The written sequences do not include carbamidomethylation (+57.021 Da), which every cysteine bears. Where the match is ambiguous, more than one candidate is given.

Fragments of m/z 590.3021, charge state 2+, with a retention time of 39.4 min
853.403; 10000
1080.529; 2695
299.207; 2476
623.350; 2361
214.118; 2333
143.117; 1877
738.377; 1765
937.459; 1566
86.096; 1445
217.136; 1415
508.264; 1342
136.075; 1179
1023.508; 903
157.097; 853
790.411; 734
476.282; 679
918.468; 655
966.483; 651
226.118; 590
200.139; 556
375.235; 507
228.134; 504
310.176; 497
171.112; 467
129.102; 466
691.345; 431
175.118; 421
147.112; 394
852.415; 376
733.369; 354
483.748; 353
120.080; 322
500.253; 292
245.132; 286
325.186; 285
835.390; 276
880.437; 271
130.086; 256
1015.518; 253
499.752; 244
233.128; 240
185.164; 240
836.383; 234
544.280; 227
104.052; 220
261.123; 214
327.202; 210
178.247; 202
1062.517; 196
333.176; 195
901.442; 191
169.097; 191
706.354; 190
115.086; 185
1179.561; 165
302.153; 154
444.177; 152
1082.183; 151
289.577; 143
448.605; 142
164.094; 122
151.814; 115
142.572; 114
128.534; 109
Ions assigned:
ion	m/z
y(1) +R	175.118
y(3) +SI	375.235
y(4) +T	476.282
y(5) +F	623.350
y(6) +D	738.377
y(7) +N[+0.9840]	853.403
y(8) +I	966.483
y(8)²⁺	483.748
y(9) +G	1023.508
y(10) +G	1080.529
b(2) +VG	157.097
b(3) +G	214.118
b(4) +I	327.202
y(7)-H2O	835.390
y(7)-NH3	836.383
y(10)-H2O	1062.517
a(2)	129.102
a(4)	299.207
internal GI-CO	143.117
internal GI	171.112
internal GGI	228.134
L/I immonium	86.096
F immonium	120.080
Putative IDs:
1) VGGIN[+0.9840]DFTSIR	0.99
Theoretical neutral mass: 1178.5932 Da; Error: -3.0 ppm; Bond coverage: 9 of 10; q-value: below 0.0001; Measured neutral mass: 1178.590 Da

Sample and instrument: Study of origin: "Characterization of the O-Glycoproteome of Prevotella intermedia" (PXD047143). Sample: Prevotella intermedia ATCC 25611 = DSM 20706. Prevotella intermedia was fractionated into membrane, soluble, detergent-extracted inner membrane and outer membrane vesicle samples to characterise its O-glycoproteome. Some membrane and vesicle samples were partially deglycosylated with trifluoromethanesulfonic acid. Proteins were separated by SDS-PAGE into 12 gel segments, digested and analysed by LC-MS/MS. Digestion protease: trypsin. Spectra were acquired on Orbitrap Fusion Lumos.